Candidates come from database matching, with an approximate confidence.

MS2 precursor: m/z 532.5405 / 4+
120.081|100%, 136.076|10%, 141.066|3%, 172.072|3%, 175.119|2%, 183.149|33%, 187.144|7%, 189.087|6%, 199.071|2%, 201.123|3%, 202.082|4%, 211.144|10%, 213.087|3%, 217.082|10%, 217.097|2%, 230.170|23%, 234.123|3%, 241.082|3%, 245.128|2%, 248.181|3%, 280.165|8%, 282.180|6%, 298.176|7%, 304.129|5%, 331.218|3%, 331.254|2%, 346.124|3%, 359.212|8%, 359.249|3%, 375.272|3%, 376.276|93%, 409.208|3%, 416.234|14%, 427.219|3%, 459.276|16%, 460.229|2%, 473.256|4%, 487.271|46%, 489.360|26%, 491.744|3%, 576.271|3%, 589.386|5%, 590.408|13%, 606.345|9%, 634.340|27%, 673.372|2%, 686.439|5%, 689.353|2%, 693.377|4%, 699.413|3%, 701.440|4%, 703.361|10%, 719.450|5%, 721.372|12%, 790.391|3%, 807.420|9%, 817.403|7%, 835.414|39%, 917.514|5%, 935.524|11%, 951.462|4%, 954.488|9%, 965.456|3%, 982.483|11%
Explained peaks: imm(F) = 120.081, PI-CO internal = 183.149, SE-CO internal = 189.087, SE-H2O internal = 199.071, IS internal = 201.123, SN internal = 202.082, PI internal = 211.144, SE internal = 217.082, cleaved tag = 230.170, FP internal = 245.128, PIS-H2O internal = 280.165, PIS internal = 298.176, a1 = 331.218, SEE internal = 346.124, b1 = 359.212, y1-NH3 = 359.249, y1 = 376.276, b2 = 416.234, PISE internal = 427.219, a3 = 459.276, b3 = 487.271, y2 = 489.360, y3 = 590.408, a4 = 606.345, b4 = 634.340, a5 = 693.377, y4-H2O = 701.440, b5-H2O = 703.361, y4 = 719.450, b5 = 721.372, a6 = 807.420, b6-H2O = 817.403, b6 = 835.414, y6-H2O = 917.514, y6 = 935.524, a7 = 954.488, b7-NH3 = 965.456, b7 = 982.483
Peptide candidates:
* [+229.1629]-EGAFSNFPISEETIK[+229.1629] [0.99]
Error: +1.3 ppm
Matched intensity: 86%
Bond coverage: 12 of 14
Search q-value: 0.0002
Observed mass: 2126.133 Da
Stretches of unproven order: P8-I9, S10-E11

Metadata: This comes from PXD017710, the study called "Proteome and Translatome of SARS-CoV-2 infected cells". Sample from Homo sapiens. Proteolytic enzyme: trypsin. Fragmentation by HCD; spectra measured on Q Exactive HF.